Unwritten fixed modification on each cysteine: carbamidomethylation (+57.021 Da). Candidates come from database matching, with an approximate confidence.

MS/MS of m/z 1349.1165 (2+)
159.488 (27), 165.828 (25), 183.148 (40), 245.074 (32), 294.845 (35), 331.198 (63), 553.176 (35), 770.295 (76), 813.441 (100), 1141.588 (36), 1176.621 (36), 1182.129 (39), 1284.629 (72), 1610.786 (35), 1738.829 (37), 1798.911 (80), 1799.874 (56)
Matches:
* [Gln->pyro-Glu]-QGAESDQAEPIICSSGAEAPANSLPSK (about even)
Annotated peaks: {"331.198": "y3", "770.295": "b8", "813.441": "y8", "1141.588": "y12", "1798.911": "y18"}

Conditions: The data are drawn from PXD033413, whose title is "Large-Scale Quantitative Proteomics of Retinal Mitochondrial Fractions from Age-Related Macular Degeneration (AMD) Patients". The sample is from Homo sapiens. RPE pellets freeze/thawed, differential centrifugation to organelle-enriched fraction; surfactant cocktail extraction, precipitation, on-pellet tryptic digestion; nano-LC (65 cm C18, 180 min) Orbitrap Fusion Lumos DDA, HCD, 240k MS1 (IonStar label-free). Recorded for this sample: material: retinal pigment epithelium, organelle-enriched fraction; clinical group: no AMD (Minnesota Grading System stage 1). Protease used: trypsin. Run on Orbitrap Fusion Lumos.